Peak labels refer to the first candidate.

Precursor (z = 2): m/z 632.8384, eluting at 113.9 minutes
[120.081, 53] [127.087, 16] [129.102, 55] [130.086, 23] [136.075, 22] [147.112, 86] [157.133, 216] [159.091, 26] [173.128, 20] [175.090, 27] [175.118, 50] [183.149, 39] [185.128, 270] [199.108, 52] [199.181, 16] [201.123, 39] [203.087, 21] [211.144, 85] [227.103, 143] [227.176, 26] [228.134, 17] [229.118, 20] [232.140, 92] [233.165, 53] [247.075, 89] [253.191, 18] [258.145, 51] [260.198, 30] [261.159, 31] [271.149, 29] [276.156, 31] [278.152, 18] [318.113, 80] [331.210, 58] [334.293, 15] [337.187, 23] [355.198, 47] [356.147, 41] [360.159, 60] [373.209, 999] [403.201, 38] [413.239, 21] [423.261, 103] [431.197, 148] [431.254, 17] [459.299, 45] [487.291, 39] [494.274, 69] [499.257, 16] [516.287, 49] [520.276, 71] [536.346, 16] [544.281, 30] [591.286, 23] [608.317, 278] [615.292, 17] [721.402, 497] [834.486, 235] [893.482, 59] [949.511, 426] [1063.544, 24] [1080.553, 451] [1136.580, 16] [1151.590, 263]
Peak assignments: 721.402 y6 | 1080.553 y9 | 949.511 y8 | 608.317 y5 | 185.128 b2 | 1151.590 y10 | 834.486 y7 | 157.133 a2 | 431.197 b4 | 232.140 y2 | 247.075 int MD | 318.113 int AMD | 494.274 y4 | 360.159 int MDI | 331.210 y3 | 175.118 y1 | 516.287 a5 | 201.123 int DI-CO | 403.201 a4 | 544.281 b5 | 175.090 int AM-CO | 227.176 int IL | 591.286 y5-NH3 | 136.075 imm. Y | 203.087 int AM | 229.118 int DI | 228.134 int LN | 199.181 int IL-CO
Proposed peptide: IAMDILNYVGR, 99%
PTMs: none | Formula: C56H93N15O16S | Bond coverage: 10 of 10 | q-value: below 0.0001 | Protein match: Afadin- and alpha-actinin-binding protein (SSX2IP, Q9Y2D8) | Protein's organism: Homo sapiens | Residues whose order the peaks leave open: none

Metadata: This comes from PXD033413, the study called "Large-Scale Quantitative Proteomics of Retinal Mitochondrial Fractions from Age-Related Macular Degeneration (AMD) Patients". The sample analysed here came from Homo sapiens. The proteins underwent trypsin digestion. The peptides were measured on Orbitrap Fusion Lumos.